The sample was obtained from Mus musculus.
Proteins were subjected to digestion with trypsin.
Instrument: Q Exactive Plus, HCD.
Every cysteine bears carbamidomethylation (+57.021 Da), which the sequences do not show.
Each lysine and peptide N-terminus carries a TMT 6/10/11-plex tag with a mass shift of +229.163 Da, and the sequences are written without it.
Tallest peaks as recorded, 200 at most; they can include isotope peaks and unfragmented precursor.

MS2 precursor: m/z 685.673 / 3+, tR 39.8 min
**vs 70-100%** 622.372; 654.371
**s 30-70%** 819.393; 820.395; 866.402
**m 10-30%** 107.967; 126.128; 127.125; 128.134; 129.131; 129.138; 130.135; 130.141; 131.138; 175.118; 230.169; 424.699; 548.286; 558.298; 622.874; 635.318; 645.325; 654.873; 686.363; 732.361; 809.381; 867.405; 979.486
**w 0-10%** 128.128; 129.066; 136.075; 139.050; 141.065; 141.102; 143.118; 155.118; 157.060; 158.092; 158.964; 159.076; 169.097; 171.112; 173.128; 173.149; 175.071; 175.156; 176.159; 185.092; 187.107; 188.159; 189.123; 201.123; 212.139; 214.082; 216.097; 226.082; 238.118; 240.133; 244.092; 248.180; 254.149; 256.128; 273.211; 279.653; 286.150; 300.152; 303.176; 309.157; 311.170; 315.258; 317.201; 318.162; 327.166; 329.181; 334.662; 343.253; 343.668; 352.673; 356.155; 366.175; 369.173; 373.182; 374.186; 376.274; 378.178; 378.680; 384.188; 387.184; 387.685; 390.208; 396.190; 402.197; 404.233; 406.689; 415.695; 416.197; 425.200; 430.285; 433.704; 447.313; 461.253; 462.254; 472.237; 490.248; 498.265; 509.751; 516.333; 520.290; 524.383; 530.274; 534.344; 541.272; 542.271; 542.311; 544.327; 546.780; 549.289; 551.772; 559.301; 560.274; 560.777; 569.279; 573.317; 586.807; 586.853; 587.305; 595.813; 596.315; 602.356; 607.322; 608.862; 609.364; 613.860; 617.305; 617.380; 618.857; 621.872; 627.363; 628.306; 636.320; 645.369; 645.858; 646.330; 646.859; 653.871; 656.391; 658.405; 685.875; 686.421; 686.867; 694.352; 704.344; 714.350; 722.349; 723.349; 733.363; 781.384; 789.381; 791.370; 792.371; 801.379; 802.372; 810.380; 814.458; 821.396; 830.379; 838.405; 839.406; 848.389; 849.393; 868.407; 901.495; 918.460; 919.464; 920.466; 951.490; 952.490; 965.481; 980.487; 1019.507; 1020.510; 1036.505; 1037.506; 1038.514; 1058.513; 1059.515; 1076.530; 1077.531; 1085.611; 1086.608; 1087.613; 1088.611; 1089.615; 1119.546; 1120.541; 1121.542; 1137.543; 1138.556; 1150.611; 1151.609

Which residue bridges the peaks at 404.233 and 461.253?
A residue mass of 57.021, that of glycine (G), matches the observed gap of 57.020.

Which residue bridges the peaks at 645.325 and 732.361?
It works out to 87.036, which fits serine (S) (residue mass 87.032).

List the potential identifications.
1. SSGSSSSGLGTVSSSPASQR, very strong

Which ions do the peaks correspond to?
tag reporter = 126.13 | tag reporter = 127.13 | tag reporter = 128.13 | tag reporter = 128.13 | tag reporter = 129.13 | tag reporter = 129.14 | tag reporter = 130.14 | tag reporter = 130.14 | tag reporter = 131.14 | y1-17 = 158.09 | y1 = 175.12 | intact tag = 230.17 | int SPA-18 = 238.12 | int SPA = 256.13 | y5^2+ = 279.65 | y2-17 = 286.15 | y2 = 303.18 | b1 = 317.20 | int GLGT = 329.18 | y3-17 = 373.18 | y3-17 13C = 374.19 | int PASQ = 384.19 | y3 = 390.21 | b2 = 404.23 | b3 = 461.25 | b3 13C = 462.25 | a4 = 520.29 | b4-18 = 530.27 | y5-17 = 541.27 | y5-17 13C = 542.27 | b4 = 548.29 | b4 13C = 549.29 | y5 = 558.30 | y5 13C = 559.30 | a5 = 607.32 | b5-18 = 617.31 | y6-17 = 628.31 | b5 = 635.32 | b5 13C = 636.32 | y6 = 645.33 | y6 13C = 646.33 | a6 = 694.35 | b6-18 = 704.34 | y7-18 = 714.35 | b6 = 722.35 | b6 13C = 723.35 | y7 = 732.36 | y7 13C = 733.36 | a7 = 781.38 | b7-18 = 791.37 | b7-18 13C = 792.37 | y8-18 = 801.38 | y8-17 = 802.37 | b7 = 809.38 | b7 13C = 810.38 | y8 = 819.39 | y8 13C = 820.40 | y8 13C2 = 821.40 | a8 = 838.41 | a8 13C = 839.41 | b8-18 = 848.39 | b8-18 13C = 849.39 | b8 = 866.40 | b8 13C = 867.41 | b8 13C2 = 868.41 | y9 = 918.46 | y9 13C = 919.46 | y9 13C2 = 920.47 | a9 = 951.49 | a9 13C = 952.49 | b9 = 979.49 | b9 13C = 980.49 | y10 = 1019.51 | y10 13C = 1020.51 | b10 = 1036.51 | b10 13C = 1037.51 | b10 13C2 = 1038.51 | y11-18 = 1058.51 | y11-18 13C = 1059.52 | y11 = 1076.53 | y11 13C = 1077.53 | b11-18 = 1119.55 | b11-18 13C = 1120.54 | b11-18 13C2 = 1121.54

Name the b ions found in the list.
b1, b2, b3, b4, b5, b6, b7, b8, b9 and b10.